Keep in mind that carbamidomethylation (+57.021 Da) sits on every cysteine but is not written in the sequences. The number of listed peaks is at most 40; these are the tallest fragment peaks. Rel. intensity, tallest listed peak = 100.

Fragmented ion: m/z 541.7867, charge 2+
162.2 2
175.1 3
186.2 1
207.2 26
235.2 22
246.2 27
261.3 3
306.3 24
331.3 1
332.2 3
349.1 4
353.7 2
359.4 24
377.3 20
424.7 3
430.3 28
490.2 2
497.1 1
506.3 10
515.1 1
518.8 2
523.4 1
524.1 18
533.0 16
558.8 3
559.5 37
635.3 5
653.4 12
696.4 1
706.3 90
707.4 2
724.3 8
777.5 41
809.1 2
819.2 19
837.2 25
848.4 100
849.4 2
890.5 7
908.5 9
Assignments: [(175.1, "y1"), (246.2, "y2"), (359.4, "y3"), (430.3, "y4"), (559.5, "y5"), (706.3, "y6"), (777.5, "y7"), (848.4, "y8"), (424.7, "y8^2"), (235.2, "b2"), (306.3, "b3"), (377.3, "b4"), (524.1, "b5"), (653.4, "b6"), (724.3, "b7"), (837.2, "b8"), (908.5, "b9"), (506.3, "b5-H2O"), (635.3, "b6-H2O"), (890.5, "b9-H2O"), (207.2, "a2"), (349.1, "a4"), (533.0, "parent-H2O^2"), (849.4, "y8 M+1")]
Peptide call: SFAAFQ(deam)ALAR [99%]
Modified residues: deamidation on Q6
Chemical formula: C50H75N13O14
Theoretical neutral mass: 1081.5556 Da
Error: +3.0 ppm
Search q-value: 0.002
Source protein: Phytocyanin domain-containing protein (M408DRAFT_73298, A0A0C2WI95)
Location: 328-337
Taxon: Serendipita vermifera
Precursor neutral mass: 1081.559 Da
Order taken from the database: S1-F2

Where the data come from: Material from Serendipita vermifera MAFF 305830 was analysed. The sample: method: 2D LC-MS/MS, LTQ Orbitrap. Cleaved with trypsin. Fragment masses are of low resolution, good to about 0.5 m/z.